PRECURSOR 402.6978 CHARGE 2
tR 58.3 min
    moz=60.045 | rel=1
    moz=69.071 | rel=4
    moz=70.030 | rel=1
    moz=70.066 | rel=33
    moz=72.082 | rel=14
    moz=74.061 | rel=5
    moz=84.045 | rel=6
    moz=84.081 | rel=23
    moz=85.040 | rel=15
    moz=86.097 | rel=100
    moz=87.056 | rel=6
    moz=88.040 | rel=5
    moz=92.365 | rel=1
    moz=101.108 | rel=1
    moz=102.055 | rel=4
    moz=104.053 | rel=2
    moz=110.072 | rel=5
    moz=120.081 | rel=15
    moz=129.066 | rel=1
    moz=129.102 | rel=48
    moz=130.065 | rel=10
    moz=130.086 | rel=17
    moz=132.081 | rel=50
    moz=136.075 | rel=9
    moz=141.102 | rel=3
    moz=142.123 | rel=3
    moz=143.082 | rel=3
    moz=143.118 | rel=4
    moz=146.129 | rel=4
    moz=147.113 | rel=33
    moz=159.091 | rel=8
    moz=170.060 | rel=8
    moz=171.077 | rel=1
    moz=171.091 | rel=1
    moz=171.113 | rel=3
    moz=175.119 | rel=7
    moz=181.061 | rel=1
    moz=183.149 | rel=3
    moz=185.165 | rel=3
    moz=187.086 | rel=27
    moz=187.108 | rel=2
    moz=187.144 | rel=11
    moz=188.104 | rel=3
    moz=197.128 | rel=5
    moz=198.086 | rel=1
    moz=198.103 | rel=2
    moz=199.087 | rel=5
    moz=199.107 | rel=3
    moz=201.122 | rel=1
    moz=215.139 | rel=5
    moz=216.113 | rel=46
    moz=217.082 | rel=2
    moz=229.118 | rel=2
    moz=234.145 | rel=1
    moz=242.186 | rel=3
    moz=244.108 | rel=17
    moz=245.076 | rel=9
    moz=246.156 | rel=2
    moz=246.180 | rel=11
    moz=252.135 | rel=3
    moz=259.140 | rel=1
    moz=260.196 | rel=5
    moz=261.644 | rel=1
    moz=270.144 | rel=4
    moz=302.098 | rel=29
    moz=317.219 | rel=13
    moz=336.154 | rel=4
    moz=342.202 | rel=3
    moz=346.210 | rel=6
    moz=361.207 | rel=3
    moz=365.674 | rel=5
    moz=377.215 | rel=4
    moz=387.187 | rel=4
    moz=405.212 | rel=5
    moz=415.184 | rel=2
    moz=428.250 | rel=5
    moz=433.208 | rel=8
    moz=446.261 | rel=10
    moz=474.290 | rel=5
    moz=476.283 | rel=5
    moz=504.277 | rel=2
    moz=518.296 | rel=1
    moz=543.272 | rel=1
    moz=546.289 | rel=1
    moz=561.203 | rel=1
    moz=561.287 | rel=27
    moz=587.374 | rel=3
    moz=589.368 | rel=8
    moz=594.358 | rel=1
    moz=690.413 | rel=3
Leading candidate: GWDEGIK
Confidence: high, 98%
Not ruled out: none found
Modified residues: none
Chemical formula: C36H53N9O12
Calculated monoisotopic mass: 803.3814 Da
Precursor mass error: -0.4 ppm
Order not fixed by the main ion series: G1-W2
Ion assignments: 86.10: Imm-L/I | 129.10: y1-H2O | 216.11: a2 | 147.11: y1 | 302.10: internal DEG | 561.29: y5 | 84.08: Imm-K-NH3 | 244.11: b2 | 130.09: y1-NH3 | 317.22: y3 | 446.26: y4 | 159.09: Imm-W | 84.05: Imm-E-H2O | 365.67: y6-NH3^2 | 88.04: Imm-D | 260.20: y2 | 428.25: y4-H2O | 102.06: Imm-E | 242.19: y2-H2O | 415.18: internal DEGI | 543.27: y5-H2O | 101.11: Imm-K

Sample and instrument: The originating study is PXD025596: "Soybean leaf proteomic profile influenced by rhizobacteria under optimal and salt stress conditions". Sample: Glycine max. Proteins were subjected to digestion with trypsin. Spectrometer: Q Exactive HF.